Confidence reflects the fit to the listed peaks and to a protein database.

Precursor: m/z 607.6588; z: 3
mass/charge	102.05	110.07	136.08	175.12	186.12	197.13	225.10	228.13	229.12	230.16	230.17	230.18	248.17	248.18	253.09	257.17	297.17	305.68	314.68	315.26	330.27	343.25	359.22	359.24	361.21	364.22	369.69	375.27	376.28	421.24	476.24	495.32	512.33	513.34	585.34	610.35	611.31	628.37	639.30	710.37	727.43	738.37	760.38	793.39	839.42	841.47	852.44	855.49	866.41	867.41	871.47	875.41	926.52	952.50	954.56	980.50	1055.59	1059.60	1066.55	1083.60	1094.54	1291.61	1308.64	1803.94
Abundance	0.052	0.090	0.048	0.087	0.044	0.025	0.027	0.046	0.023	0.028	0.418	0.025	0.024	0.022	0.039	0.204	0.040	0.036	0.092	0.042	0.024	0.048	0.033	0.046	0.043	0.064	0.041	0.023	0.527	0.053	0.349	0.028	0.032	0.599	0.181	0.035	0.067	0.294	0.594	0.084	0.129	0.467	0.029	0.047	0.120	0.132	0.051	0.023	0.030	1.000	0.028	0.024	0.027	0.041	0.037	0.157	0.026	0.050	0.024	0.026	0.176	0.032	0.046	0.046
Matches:
1) (tmt)-MDYVEINVDHK(tmt) (confidence 99%)
Elemental formula: C75[13C]8H131N17[15N]2O24S | Theoretical neutral mass: 1819.9544 Da | Error: +0.1 ppm | Explained intensity: 84% | Backbone bonds with an ion: 10 of 10 | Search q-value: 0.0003 | Protein: Vigilin (HDLBP, A0A8P0TEX9) | Protein positions: 775-785 | Neutral mass: 1819.955 Da | Order taken from the database: none
Peak assignments: 867.41 b5, 513.34 y2, 639.30 b3, 376.28 y1, 738.37 b4, 230.17 intact tag, 476.24 b2, 628.37 y3, 257.17 y2++, 1094.54 b7, 980.50 b6, 841.47 y5, 727.43 y4, 839.42 a5, 314.68 y3++, 110.07 Imm-H, 710.37 a4, 611.31 a3, 364.22 y4++, 421.24 y5++, 102.05 Imm-E, 136.08 Imm-Y, 228.13 internal IN, 1308.64 b9, 361.21 b1, 952.50 a6, 253.09 internal DH, 954.56 y6, 305.68 y3-H2O++, 610.35 y3-H2O, 1291.61 b9-NH3, 495.32 y2-H2O, 225.10 internal DH-CO, 1083.60 y7, 1066.55 a7, 229.12 internal VE

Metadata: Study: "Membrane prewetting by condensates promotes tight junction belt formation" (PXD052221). The material is from Canis lupus familiaris. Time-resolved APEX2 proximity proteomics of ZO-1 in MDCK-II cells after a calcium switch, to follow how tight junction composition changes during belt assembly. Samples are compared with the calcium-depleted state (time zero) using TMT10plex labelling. Recorded for this sample: strain: MDCK-II. Digestion: trypsin. The instrument in this experiment was Orbitrap Fusion Lumos.